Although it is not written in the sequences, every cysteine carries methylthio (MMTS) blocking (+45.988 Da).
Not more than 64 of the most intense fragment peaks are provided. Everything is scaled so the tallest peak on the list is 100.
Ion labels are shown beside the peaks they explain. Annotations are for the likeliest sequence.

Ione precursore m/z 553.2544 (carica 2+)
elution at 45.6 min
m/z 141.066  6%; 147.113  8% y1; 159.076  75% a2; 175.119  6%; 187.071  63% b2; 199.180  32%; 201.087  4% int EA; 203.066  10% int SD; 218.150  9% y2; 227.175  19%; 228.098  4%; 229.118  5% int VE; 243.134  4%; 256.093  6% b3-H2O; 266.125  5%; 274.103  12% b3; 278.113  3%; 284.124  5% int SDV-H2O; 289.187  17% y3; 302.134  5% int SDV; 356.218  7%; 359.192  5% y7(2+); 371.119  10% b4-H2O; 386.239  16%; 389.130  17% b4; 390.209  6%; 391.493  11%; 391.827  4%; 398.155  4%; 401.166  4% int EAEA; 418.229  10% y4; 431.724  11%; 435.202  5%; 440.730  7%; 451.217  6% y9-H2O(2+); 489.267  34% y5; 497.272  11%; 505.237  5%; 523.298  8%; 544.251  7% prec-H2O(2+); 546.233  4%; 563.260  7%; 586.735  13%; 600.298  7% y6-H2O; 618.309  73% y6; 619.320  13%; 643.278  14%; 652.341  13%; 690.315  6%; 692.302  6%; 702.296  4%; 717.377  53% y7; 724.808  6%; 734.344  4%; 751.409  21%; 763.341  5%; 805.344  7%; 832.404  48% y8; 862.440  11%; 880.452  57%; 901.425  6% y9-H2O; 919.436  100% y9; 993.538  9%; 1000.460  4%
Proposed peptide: DASDVEAEAAK [99%]
PTMs: none
Calculated mass: 1104.4935 Da
Matched intensity: 61%
Bonds covered: 9 of 10
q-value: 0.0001
Protein: Ankyrin repeat domain-containing protein 11 (Ankrd11, E9Q4F7)
Residues: 2137-2147
Measured neutral mass: 1104.494 Da
Residues the ladder does not order: D1-A2

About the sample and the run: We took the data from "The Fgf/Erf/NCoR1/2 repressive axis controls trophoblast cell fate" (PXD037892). The sample derives from Mus musculus. Anti-FLAG M2 co-immunoprecipitation from nuclear extracts of Tbl1x-3xFlag trophoblast stem cells; on-bead trypsin/LysC digestion; nano RSLC coupled to Orbitrap Fusion Lumos or Q Exactive HF. Experimental condition: strain: TSGFP trophoblast stem cell line; material: trophoblast stem cells; genotype: Tbl1x-3xFlag overexpression; treatment: PD0325901; dose: 3 µM; extract: anti-FLAG co-immunoprecipitation of nuclear extract, on-bead digest; method: Orbitrap Fusion Lumos. Proteins were proteolysed with trypsin. The fragments were produced by HCD.